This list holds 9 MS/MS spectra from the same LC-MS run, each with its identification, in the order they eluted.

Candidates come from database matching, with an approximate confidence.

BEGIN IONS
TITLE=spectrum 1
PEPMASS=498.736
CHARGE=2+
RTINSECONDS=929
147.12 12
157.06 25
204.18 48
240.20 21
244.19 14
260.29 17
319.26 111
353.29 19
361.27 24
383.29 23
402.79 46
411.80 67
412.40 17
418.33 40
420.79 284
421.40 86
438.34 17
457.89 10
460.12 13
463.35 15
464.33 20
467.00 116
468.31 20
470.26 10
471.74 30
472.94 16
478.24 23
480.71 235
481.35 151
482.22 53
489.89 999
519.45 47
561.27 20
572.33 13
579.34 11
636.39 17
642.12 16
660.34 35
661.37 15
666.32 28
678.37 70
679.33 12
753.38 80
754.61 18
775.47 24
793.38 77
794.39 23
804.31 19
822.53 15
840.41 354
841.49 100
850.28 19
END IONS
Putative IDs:
1. GVSSM[+15.9949]TVDGK 99%
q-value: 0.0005
Source protein: Cellobiose phosphorylase (SAMN02745229_03501, A0A1M6DC32)
Location: 779-788
Protein's organism: Butyrivibrio fibrisolvens
Peaks accounted for:
489.89	parent-H2O²⁺
840.41	y8
420.79	y8²⁺
319.26	y3
841.49	y8 isotope
753.38	y7
793.38	b8
678.37	b7
411.80	y8-H2O²⁺
204.18	y2
519.45	y5
418.33	y4
660.34	b7-H2O
666.32	y6
157.06	b2
775.47	b8-H2O
478.24	b5
794.39	b8 isotope
661.37	b7-H2O isotope
679.33	b7 isotope

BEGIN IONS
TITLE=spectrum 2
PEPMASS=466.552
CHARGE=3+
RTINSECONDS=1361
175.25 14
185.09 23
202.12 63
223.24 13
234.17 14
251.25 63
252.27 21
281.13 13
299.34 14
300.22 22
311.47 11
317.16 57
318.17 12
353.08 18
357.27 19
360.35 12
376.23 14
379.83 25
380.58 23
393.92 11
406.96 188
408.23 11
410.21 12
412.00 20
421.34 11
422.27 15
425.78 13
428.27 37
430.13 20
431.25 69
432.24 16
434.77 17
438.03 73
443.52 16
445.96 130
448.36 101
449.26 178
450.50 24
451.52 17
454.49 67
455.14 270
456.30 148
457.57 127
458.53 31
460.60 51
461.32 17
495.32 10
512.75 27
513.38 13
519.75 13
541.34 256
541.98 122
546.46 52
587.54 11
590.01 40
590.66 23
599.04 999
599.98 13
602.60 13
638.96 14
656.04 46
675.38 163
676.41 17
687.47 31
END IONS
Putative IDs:
1. SNDGVLHEDANAR 99%
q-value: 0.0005
Source protein: SH3 domain-containing protein (SAMN02745229_02821, A0A1M5ZXX2)
Location: 213-225
Protein's organism: Butyrivibrio fibrisolvens
Peaks accounted for:
599.04	y11²⁺
455.14	b5-H2O
541.34	y10²⁺
406.96	y7²⁺
675.38	y6
431.25	y4
202.12	b2
317.16	b3
656.04	y12²⁺
512.75	y9²⁺
185.09	b2-NH3
300.22	b3-NH3
676.41	y6 isotope
432.24	y4 isotope

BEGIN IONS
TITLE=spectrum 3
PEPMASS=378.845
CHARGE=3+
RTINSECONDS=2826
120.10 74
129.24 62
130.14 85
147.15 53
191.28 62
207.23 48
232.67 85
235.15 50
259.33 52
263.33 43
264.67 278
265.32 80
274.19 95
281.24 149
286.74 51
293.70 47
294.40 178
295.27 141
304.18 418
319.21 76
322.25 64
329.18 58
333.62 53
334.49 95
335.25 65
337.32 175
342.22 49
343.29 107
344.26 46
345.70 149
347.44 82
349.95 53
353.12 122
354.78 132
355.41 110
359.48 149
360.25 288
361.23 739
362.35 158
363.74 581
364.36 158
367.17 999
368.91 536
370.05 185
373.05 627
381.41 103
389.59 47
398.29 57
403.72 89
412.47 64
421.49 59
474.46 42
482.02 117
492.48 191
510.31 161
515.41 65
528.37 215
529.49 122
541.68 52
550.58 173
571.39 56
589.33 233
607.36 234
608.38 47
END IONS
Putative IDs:
1. DGRYDFSFK 99%
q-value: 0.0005
Source protein: Ig-like domain (Group 3) (SAMN02745229_03264, A0A1M6C3D4)
Location: 898-906
Protein's organism: Butyrivibrio fibrisolvens
Peaks accounted for:
373.05	parent-H2O³⁺
368.91	b6-H2O²⁺
304.18	b5²⁺
264.67	y4²⁺
607.36	b5
528.37	y4
492.48	b4
294.40	y2
510.31	y8²⁺ or y4-H2O
364.36	y3-NH3
482.02	y7²⁺
381.41	y3
403.72	y6²⁺
120.10	immonium F
322.25	y5²⁺
129.24	y1-H2O
421.49	b7²⁺
329.18	b3
147.15	y1
608.38	b5 isotope

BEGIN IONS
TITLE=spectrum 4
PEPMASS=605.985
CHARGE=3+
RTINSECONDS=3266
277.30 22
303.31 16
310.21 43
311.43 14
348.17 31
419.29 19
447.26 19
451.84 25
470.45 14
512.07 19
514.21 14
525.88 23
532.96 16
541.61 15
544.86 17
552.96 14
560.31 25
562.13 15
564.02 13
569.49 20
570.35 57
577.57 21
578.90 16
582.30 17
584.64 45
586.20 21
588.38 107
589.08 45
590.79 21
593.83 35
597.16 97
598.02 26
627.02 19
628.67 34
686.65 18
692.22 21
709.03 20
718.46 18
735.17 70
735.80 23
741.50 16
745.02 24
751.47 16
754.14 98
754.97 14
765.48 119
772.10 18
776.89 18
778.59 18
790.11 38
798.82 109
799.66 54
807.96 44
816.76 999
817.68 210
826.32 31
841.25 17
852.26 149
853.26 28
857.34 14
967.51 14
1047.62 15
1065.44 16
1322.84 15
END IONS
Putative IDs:
1. IAYSEIITVGTDKDYK 99%
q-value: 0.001
Source protein: Putative cell wall binding repeat-containing protein (SAMN02745229_04032, A0A1M6G673)
Location: 626-641
Protein's organism: Butyrivibrio fibrisolvens
Peaks accounted for:
816.76	y14²⁺
852.26	y15²⁺
754.14	b14²⁺
735.17	y13²⁺
570.35	y10²⁺
310.21	y2
348.17	b3
826.32	y7
745.02	b14-H2O²⁺
277.30	y4²⁺

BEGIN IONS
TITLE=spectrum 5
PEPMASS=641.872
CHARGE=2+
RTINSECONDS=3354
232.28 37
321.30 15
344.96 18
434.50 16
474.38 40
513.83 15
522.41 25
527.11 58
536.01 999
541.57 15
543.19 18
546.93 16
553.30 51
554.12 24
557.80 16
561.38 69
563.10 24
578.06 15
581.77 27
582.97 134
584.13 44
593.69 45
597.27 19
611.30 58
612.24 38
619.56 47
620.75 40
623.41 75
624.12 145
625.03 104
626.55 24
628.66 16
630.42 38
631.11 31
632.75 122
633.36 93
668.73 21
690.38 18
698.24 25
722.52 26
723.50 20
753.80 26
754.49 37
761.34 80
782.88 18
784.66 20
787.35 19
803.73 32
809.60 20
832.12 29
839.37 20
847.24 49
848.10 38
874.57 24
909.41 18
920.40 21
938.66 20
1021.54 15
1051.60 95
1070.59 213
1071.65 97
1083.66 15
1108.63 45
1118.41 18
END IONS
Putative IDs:
1. IVPVLAESELGR 99%
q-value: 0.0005
Source protein: DUF4132 domain-containing protein (SAMN02745229_02635, A0A1M5ZTS7)
Location: 1028-1039
Protein's organism: Butyrivibrio fibrisolvens
Peaks accounted for:
536.01	y10²⁺
1070.59	y10
632.75	parent-H2O²⁺
1071.65	y10 isotope
1051.60	b10
761.34	y7
561.38	y5
1108.63	b11
474.38	y4
232.28	y2
722.52	b7
522.41	b5
874.57	y8
809.60	b8

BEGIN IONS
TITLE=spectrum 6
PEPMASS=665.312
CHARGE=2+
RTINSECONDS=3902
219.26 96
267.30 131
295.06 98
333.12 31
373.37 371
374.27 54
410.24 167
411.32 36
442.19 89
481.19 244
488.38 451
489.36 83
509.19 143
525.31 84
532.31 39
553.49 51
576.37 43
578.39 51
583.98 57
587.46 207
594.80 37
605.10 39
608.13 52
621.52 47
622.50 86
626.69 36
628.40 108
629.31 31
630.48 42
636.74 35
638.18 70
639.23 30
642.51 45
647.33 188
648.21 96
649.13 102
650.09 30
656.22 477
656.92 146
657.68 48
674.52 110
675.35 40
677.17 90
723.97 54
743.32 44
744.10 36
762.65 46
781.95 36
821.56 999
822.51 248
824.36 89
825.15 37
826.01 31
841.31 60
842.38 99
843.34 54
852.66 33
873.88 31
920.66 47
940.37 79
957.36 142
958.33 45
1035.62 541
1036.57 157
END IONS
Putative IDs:
1. YMDVFSVDPTR 99%
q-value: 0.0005
Source protein: Uncharacterized protein (SAMN02745229_02558, A0A1M5ZQ71)
Location: 283-293
Protein's organism: Butyrivibrio fibrisolvens
Peaks accounted for:
821.56	y7
1035.62	y9
488.38	y4
373.37	y3
822.51	y7 isotope
481.19	a4
587.46	y5
410.24	b3
509.19	b4
957.36	b8
267.30	a2
674.52	y6
628.40	a5
842.38	b7
295.06	b2
824.36	b7-H2O
489.36	y4 isotope
583.98	y10²⁺
843.34	b7 isotope
374.27	y3 isotope
920.66	y8
958.33	b8 isotope
743.32	b6
675.35	y6 isotope

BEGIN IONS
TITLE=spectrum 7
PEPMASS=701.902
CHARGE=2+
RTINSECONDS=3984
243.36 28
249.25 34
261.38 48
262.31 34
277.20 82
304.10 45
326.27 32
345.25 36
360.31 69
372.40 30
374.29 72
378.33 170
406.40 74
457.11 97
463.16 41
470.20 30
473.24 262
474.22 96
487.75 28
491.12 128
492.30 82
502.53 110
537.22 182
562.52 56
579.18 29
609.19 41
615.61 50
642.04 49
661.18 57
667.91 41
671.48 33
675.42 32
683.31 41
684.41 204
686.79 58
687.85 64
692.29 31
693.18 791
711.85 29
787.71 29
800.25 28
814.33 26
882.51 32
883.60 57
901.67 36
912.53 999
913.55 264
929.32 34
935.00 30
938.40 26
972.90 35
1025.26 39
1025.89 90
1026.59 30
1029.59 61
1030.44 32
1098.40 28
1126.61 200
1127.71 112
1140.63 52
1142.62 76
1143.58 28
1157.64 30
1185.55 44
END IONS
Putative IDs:
1. YLTLPEALQINK 99%
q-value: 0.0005
Source protein: Molecular chaperone HtpG (SAMN02745229_01475, A0A1M5YH52)
Location: 443-454
Protein's organism: Butyrivibrio fibrisolvens
Peaks accounted for:
912.53	y8
693.18	parent-H2O²⁺
913.55	y8 isotope
473.24	b4-H2O
1126.61	y10
378.33	b3
491.12	b4
1127.71	y10 isotope
502.53	y4
457.11	y8²⁺
474.22	b4-H2O isotope
1025.89	y9
277.20	b2
1142.62	b10
374.29	y3
360.31	b3-H2O
1029.59	b9
883.60	b8-H2O
615.61	y5
261.38	y2
901.67	b8
249.25	a2
1030.44	b9 isotope
1143.58	b10 isotope

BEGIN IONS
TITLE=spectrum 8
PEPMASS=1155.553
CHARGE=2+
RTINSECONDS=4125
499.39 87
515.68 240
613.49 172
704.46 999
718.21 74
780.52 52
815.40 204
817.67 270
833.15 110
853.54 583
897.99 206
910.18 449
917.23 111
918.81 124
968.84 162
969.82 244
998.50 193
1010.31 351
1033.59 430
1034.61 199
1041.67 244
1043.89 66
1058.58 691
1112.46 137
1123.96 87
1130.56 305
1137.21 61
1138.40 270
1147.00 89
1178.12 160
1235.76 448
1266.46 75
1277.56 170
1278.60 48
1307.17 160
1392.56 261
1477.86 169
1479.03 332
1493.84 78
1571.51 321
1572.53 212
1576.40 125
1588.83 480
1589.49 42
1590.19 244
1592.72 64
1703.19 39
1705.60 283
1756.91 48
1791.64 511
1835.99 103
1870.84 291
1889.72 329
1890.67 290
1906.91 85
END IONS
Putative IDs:
1. QYLAELDGNAAMDTLNADGSIK 99%
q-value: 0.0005
Source protein: Isoleucine--tRNA ligase (ileS, A0A1M6B3W7)
Location: 923-944
Protein's organism: Butyrivibrio fibrisolvens
Peaks accounted for:
704.46	y7
1058.58	b10-NH3
853.54	y17²⁺
1791.64	b17
1588.83	b15-H2O
1235.76	y12
1033.59	y10
1010.31	y20²⁺
1705.60	y17
817.67	y8
1392.56	b13
815.40	b7-H2O
1034.61	y10 isotope
1277.56	b12
1477.86	y15
918.81	y9
1906.91	b18
1493.84	b14
718.21	b6
1592.72	y16
1278.60	b12 isotope

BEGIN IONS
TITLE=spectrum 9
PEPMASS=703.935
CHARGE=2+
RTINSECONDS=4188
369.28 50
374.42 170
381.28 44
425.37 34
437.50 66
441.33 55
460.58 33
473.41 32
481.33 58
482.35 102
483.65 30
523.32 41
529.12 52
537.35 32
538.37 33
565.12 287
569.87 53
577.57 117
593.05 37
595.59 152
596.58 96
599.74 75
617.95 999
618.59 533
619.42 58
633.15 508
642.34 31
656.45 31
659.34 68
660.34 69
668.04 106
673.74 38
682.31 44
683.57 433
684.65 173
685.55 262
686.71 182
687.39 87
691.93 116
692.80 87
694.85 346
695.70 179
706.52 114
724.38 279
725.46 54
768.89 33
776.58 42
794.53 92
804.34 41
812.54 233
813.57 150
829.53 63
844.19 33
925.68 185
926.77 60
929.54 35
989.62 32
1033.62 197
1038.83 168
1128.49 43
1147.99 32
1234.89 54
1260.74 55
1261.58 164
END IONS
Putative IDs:
1. ATPVLLEPIVNLK 99%
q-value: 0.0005
Source protein: Elongation factor G (SAMN02745229_02341, A0A1M5ZJ88)
Location: 590-602
Protein's organism: Butyrivibrio fibrisolvens
Peaks accounted for:
617.95	y11²⁺
683.57	y6
694.85	parent-H2O²⁺
724.38	b7
812.54	y7
1033.62	b10
925.68	y8
684.65	y6 isotope
374.42	y3
1038.83	y9
595.59	b6
813.57	y7 isotope
577.57	b6-H2O
706.52	b7-H2O
482.35	b5
794.53	y7-H2O
926.77	y8 isotope
1260.74	b12
1234.89	y11
725.46	b7 isotope
369.28	b4
473.41	y4

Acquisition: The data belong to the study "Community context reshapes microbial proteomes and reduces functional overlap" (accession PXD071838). Seven gut bacterial species were grown in YCFA medium with wheat straw fiber or fructose as single cultures, pairwise cultures and four-member consortia to test how community partners reshape each species' proteome. Cell pellets and culture supernatants were profiled by GeLC-MS/MS or fractionated shotgun proteomics. Digestion was done with trypsin. Fragmentation technique: CID. Low-resolution MS/MS; allow 0.5 m/z on fragment masses.